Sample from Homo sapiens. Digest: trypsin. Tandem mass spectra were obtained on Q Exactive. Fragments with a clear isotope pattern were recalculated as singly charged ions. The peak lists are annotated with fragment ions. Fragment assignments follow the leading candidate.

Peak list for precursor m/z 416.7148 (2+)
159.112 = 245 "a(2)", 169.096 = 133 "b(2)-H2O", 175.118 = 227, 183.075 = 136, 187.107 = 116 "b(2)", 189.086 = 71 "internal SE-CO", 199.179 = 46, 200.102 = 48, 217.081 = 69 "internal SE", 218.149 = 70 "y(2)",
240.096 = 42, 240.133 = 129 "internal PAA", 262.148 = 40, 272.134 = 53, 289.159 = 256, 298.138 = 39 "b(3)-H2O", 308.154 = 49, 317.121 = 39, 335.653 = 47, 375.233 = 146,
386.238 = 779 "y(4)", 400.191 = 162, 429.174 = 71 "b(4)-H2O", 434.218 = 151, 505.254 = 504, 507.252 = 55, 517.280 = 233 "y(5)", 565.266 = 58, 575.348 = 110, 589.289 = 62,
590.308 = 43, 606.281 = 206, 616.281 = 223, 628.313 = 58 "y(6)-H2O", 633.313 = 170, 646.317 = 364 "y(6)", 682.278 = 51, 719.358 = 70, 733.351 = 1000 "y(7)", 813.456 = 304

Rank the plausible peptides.
VSEMPAAK
Confidence: very high, 99%

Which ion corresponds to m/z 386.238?
Peak m/z 386.238 -> y(4): the last 4 residues (PAAK), charge 1+.

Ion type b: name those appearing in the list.
b2.

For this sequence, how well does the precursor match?
The expected m/z is 416.7153, making the error -1.2 ppm.